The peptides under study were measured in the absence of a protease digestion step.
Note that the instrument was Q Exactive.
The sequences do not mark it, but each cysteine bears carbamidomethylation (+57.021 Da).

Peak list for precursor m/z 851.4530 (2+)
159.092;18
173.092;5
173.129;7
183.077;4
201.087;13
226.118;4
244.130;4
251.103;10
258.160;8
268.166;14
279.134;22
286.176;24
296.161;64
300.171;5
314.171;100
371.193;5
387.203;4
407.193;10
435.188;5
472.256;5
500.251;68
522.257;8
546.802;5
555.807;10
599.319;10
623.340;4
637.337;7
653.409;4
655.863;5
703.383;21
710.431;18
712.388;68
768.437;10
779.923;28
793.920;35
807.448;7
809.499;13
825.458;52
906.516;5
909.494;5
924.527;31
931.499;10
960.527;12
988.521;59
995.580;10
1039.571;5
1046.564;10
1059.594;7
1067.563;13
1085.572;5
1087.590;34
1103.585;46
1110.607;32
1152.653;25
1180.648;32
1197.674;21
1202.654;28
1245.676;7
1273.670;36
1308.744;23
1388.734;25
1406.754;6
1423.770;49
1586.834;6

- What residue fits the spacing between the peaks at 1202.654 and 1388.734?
  The peaks are 186.080 apart, matching tryptophan (W) with residue mass 186.079.

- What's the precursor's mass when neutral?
  The neutral mass is 1700.891 Da, from (m/z − 1.00728) × 2.

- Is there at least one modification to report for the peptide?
  Yes: acetylation on the N-terminus.

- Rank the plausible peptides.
  (+42.01)-ASIWVGPRGTIKDYP
How sure: high

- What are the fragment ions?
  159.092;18 [imm. W]
173.092;5 [a(2)]
173.129;7 [?]
183.077;4 [b(2)-H2O]
201.087;13 [b(2)]
226.118;4 [?]
244.130;4 [internal KD]
251.103;10 [?]
258.160;8 [?]
268.166;14 [?]
279.134;22 [y(2)]
286.176;24 [a(3)]
296.161;64 [b(3)-H2O]
300.171;5 [internal IW]
314.171;100 [b(3)]
371.193;5 [?]
387.203;4 [internal SIW]
407.193;10 [internal KDY]
435.188;5 [?]
472.256;5 [a(4)]
500.251;68 [b(4)]
522.257;8 [y(4)]
546.802;5 [?]
555.807;10 [?]
599.319;10 [b(5)]
623.340;4 [?]
637.337;7 [?]
653.409;4 [internal PRGTIK]
655.863;5 [?]
703.383;21 [b(13)-H2O++]
710.431;18 [?]
712.388;68 [b(13)++]
768.437;10 [?]
779.923;28 [?]
793.920;35 [b(14)++]
807.448;7 [?]
809.499;13 [?]
825.458;52 [?]
906.516;5 [?]
909.494;5 [b(8)]
924.527;31 [?]
931.499;10 [y(8)-H2O]
960.527;12 [?]
988.521;59 [?]
995.580;10 [?]
1039.571;5 [a(10)]
1046.564;10 [y(9)]
1059.594;7 [?]
1067.563;13 [b(10)]
1085.572;5 [y(10)-H2O]
1087.590;34 [?]
1103.585;46 [y(10)]
1110.607;32 [?]
1152.653;25 [a(11)]
1180.648;32 [b(11)]
1197.674;21 [?]
1202.654;28 [y(11)]
1245.676;7 [?]
1273.670;36 [?]
1308.744;23 [b(12)]
1388.734;25 [y(12)]
1406.754;6 [b(13)-NH3]
1423.770;49 [b(13)]
1586.834;6 [b(14)]